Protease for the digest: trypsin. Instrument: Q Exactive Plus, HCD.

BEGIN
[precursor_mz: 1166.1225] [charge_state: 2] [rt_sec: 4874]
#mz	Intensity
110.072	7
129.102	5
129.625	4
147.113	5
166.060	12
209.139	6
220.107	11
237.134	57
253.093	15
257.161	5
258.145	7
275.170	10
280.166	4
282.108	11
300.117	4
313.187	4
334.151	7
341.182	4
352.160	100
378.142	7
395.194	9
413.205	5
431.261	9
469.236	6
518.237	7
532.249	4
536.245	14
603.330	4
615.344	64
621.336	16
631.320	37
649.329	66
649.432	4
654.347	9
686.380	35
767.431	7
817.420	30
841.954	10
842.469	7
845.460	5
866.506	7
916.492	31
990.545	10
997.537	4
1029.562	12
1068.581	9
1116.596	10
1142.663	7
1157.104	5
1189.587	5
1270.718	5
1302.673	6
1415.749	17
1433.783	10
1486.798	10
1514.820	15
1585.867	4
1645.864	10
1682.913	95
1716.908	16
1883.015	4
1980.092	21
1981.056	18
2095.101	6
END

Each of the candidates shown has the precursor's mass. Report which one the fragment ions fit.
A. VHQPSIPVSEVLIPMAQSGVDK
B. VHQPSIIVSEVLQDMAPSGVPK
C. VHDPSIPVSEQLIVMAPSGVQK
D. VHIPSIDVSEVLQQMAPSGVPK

Answer C: VHDPSIPVSEQLIVMAPSGVQK.

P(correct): 99%
Peak assignments: y1 +K = 147.113; y2 +Q = 275.170; y4 +GV = 431.261; y6 +PS = 615.344; y7 +A = 686.380; y8 +M = 817.420; y9 +V = 916.492; y10 +I = 1029.562; y11 +L = 1142.663; y12 +Q = 1270.718; y14 +SE = 1486.798; y15 +V = 1585.867; y16 +P = 1682.913; y16^2+ = 841.954; y18 +SI = 1883.015; y19 +P = 1980.092; y19^2+ = 990.545; y20 +D = 2095.101; y21^2+ +H = 1116.596; b2 +VH = 237.134; b3 +D = 352.160; b5 +PS = 536.245; b6 +I = 649.329; b8 +PV = 845.460; b11 +SEQ = 1189.587; b12 +L = 1302.673; b13 +I = 1415.749; b14 +V = 1514.820; b15 +M = 1645.864; b16 +A = 1716.908; y1-H2O = 129.102; y2-H2O = 257.161; y2-NH3 = 258.145; b3-H2O = 334.151; b5-H2O = 518.237; b6-H2O = 631.320; a2 = 209.139; a6 = 621.336; precursor-H2O^2+ = 1157.104; int. HD = 253.093; int. DPS-H2O = 282.108; int. DPS = 300.117; int. PSGV = 341.182; int. DPSI = 413.205; int. PSGVQ = 469.236; int. PVSEQL = 654.347; imm(H) = 110.072